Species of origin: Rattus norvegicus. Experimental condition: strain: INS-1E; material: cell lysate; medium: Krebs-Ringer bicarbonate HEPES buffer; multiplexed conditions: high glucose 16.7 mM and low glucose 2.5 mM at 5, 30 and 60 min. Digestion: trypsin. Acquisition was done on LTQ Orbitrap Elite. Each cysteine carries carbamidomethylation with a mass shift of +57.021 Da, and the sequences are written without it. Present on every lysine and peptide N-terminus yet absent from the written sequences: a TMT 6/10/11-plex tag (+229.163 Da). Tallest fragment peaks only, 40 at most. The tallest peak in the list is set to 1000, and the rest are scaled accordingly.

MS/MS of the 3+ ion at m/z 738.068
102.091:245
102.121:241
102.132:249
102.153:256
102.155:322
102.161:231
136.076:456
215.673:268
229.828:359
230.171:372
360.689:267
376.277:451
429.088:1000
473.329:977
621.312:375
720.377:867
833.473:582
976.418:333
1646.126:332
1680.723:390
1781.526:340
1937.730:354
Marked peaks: 376.277 -> y1+ +K, 473.329 -> y2+ +P, 621.312 -> b3+ +FDE, 720.377 -> b4+ +V, 833.473 -> b5+ +L, 136.076 -> immonium Y, 230.171 -> whole tag
Likeliest peptide: FDEVLYTASQDLQPK, 90%
Share of listed intensity explained: 44%; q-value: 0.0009; Observed mass: 2211.182 Da